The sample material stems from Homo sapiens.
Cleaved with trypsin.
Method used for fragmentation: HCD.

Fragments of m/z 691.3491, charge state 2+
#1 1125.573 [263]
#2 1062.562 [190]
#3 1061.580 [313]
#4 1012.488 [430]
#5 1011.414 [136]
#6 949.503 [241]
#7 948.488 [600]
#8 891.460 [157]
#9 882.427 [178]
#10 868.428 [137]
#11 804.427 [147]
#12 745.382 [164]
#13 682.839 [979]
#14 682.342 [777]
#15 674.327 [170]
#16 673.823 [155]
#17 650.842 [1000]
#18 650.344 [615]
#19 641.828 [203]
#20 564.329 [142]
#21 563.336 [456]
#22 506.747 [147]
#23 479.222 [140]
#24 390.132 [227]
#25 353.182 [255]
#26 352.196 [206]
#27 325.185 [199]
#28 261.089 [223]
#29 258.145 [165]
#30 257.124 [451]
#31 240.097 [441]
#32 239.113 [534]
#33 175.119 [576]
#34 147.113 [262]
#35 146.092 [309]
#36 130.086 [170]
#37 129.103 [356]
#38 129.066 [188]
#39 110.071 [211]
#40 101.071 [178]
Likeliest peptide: QQIGSSAM[Oxidation]PYKR, 90%
Modifications: oxidation on M8 | Formula: C58H96N18O19S | Bond coverage: 5 of 11 | Species: Homo sapiens
Ion assignments: [(682.839, "prec-NH3²⁺"), (682.342, "prec-H2O²⁺"), (948.488, "y9-CH4SO"), (175.119, "y1"), (239.113, "b2-H2O"), (563.336, "y4"), (257.124, "b2"), (240.097, "b2-NH3"), (1012.488, "y9"), (1061.580, "y10-CH4SO"), (1125.573, "y10"), (353.182, "b3-NH3"), (352.196, "b3-H2O"), (101.071, "a1"), (258.145, "int(IGS)"), (506.747, "y9²⁺"), (868.428, "y7")]